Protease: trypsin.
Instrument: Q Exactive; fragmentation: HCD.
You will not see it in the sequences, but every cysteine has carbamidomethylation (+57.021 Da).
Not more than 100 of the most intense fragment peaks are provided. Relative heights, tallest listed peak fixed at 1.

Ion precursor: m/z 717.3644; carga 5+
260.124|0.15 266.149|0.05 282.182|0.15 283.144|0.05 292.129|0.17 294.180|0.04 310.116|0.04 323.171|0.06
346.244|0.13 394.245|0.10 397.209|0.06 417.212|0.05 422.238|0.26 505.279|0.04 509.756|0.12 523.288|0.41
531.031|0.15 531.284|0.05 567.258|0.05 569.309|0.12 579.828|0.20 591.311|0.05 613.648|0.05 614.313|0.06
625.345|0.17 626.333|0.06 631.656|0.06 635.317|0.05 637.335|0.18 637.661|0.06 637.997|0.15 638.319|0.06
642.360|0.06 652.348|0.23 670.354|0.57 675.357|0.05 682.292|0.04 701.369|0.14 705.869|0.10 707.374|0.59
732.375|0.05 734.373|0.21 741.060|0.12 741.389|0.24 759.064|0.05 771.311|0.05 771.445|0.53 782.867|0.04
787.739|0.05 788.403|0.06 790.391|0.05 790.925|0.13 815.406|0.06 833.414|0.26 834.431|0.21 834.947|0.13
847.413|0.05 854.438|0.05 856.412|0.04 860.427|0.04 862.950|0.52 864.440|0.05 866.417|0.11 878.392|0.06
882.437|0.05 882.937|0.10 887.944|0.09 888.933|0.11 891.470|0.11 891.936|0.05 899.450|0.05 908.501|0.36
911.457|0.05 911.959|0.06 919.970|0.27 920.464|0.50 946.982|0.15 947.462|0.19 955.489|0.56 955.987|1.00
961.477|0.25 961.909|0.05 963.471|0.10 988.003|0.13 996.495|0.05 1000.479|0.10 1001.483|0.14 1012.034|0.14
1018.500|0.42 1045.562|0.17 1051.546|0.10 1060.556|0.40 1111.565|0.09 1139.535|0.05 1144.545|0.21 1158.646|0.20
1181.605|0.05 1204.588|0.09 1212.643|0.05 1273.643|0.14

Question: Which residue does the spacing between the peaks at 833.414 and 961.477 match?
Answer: The residue matching the gap of 128.063 is glutamine (Q), residue mass 128.059.

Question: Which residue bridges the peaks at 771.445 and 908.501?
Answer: Delta = 137.056; match: histidine (H) (residue mass 137.059).

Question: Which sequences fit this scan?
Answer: {"TPPAGVFYQGWSATPIANGSLGHDIHHPRGDAKK": "98%"}

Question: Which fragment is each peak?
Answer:
ion	m/z
internal SAT	260.124
internal PPA	266.149
internal PIA	282.182
internal YQ	292.129
internal GHD	310.116
internal PPAG	323.171
y3	346.244
internal PPAGV	422.238
b6-H2O	505.279
b6	523.288
internal PPAGVF	569.309
y10++	579.828
y17+++	613.648
internal PAGVFY	635.317
y11++	637.335
a7	642.360
b7-H2O	652.348
b7	670.354
y12++	705.869
y20+++	707.374
y13++	734.373
y21+++	741.060
y21+++ isotope	741.389
y7	771.445
y14++	790.925
b8-H2O	815.406
b8	833.414
y15++	834.431
y16-NH3++	854.438
y16++	862.950
y8-NH3	891.470
y8	908.501
y17-NH3++	911.457
y17-NH3++ isotope	911.959
y17++	919.970
y17++ isotope	920.464
y18-NH3++	946.982
y18++	955.489
y18++ isotope	955.987
b9	961.477
b10-H2O	1000.479
b10-NH3	1001.483
y19++	1012.034
b10	1018.500
y9	1045.562
y20-H2O++	1051.546
y20++	1060.556
y10	1158.646
y23-NH3++	1181.605
b11	1204.588

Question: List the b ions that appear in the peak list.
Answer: b6, b7, b8, b9, b10 and b11.